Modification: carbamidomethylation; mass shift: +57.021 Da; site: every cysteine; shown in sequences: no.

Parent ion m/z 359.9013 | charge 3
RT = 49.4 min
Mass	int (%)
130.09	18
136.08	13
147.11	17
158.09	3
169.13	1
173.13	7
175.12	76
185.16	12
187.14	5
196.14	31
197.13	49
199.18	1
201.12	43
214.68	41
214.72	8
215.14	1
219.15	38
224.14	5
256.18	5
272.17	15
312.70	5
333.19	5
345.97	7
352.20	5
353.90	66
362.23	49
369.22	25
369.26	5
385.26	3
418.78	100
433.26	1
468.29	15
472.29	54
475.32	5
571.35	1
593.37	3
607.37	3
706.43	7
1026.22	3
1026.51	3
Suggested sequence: QIIVRVPPR
Confidence in the match: 85%
Alternative assignments: QLIVRVPPR [10%]
Mass alone cannot separate the I and L versions.
Explained intensity: 59% | Observed mass: 1076.682 Da
What each peak is for the first candidate: [(175.12, "y1 +R"), (272.17, "y2 +P"), (369.22, "y3 +P"), (468.29, "y4 +V"), (312.70, "y5^2 +R"), (362.23, "y6^2 +V"), (418.78, "y7^2 +I"), (475.32, "y8^2 +I"), (158.09, "y1-NH3"), (352.20, "y3-NH3"), (607.37, "y5-NH3"), (706.43, "y6-NH3"), (224.14, "b2-H2O"), (593.37, "b5-NH3"), (353.90, "prec-H2O^3"), (169.13, "int VP-CO"), (197.13, "int VP"), (256.18, "int VR"), (369.26, "int IVR")]

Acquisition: Cleaved with trypsin. Instrument = Q Exactive.